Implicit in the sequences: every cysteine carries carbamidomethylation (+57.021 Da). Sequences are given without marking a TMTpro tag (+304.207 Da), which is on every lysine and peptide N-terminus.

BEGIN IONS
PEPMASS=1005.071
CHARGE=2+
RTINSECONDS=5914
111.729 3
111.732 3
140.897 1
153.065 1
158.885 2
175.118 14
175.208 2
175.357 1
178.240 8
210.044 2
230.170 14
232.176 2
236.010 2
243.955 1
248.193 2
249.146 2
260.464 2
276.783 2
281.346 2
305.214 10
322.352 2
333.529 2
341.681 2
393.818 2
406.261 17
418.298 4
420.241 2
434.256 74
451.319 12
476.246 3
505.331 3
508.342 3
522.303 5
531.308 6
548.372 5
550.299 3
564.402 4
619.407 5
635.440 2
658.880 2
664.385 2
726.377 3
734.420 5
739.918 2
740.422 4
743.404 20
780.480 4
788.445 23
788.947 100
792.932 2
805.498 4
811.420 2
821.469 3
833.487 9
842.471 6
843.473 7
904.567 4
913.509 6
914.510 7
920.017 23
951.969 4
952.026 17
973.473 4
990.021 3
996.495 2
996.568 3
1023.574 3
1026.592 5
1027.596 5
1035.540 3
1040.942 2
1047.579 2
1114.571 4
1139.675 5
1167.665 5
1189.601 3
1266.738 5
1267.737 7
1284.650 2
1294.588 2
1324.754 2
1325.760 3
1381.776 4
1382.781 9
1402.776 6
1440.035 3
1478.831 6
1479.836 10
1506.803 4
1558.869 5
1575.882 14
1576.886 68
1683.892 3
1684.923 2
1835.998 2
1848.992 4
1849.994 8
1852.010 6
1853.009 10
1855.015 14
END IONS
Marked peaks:
| m/z | ion |
|---|---|
| 175.118 | y1+ |
| 476.246 | y4+ |
| 743.404 | y7+ |
| 842.471 | y8+ |
| 913.509 | y9+ |
| 1026.592 | y10+ |
| 1139.675 | y11+ |
| 1267.737 | y12+ |
| 1324.754 | y13+ |
| 1381.776 | y14+ |
| 1478.831 | y15+ |
| 739.918 | y15++ |
| 1575.882 | y16+ |
| 788.445 | y16++ |
| 434.256 | b1+ |
| 531.308 | b2+ |
| 1167.665 | b9+ |
| 1266.738 | b10+ |
| 726.377 | y7-NH3+ |
| 1558.869 | y16-NH3+ |
| 406.261 | a1+ |
| 550.299 | internal-PPGGQL |
| 305.214 | intact tag |
| 914.510 | y9+ M+1 |
| 1027.596 | y10+ M+1 |
| 1325.760 | y13+ M+1 |
Matches:
#1 EPPGGQLLAVPAVSVDR | 99%
Modifications: only the fixed ones; Chemical formula: C83[13C]7H150N22[15N]2O27; Calculated monoisotopic mass: 2008.1278 Da; Share of listed intensity explained: 35%; Bonds covered: 12 of 16; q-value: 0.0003; Observed mass: 2008.127 Da; Order taken from the database: P11-V13, S14-D16

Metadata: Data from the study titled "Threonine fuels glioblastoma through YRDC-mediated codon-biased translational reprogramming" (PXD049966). Taxonomy: Homo sapiens. The study asks how threonine and the tRNA t6A-modifying enzyme YRDC support elevated translation in glioblastoma stem cells. Proteomes of patient-derived glioblastoma stem cells grown in control or threonine-altered medium were compared using multiplexed TMTpro labelling. Digestion: trypsin. Setup: Orbitrap Fusion Lumos, HCD.